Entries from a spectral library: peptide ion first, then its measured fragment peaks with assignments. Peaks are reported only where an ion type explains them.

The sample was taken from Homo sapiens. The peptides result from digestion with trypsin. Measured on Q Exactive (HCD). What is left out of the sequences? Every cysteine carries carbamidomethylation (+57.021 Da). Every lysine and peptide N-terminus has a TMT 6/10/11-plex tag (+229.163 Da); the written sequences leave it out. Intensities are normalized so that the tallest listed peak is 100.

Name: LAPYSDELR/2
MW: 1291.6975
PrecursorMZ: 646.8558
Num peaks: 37
136.076 8 imm(Y)
157.108 2 y(1)-H2O
158.092 15 y(1)-NH3
175.119 51 y(1)
203.066 6 internal SD
230.170 100 cleaved tag
233.129 8 internal PY-CO
245.077 3 internal DE
261.123 6 internal PY
271.176 9 y(2)-NH3
288.203 64 y(2)
315.259 36 a(1)
332.108 5 internal SDE
343.254 58 b(1)
348.154 2 internal PYS
386.296 13 a(2)
399.235 7 y(3)-H2O
414.291 57 b(2)
417.245 45 y(3)
463.183 9 internal PYSD
511.343 3 b(3)
532.271 2 y(4)
592.225 9 internal PYSDE
619.304 3 y(5)
637.849 3 parent-H2O++
674.406 15 b(4)
705.311 2 internal PYSDEL
743.431 2 b(5)-H2O
761.442 2 b(5)
782.368 3 y(6)
862.394 5 y(7)-NH3
876.465 36 b(6)
879.419 38 y(7)
932.445 3 y(8)-H2O
950.456 29 y(8)
977.511 6 a(7)
1005.507 20 b(7)
Certainty: 99%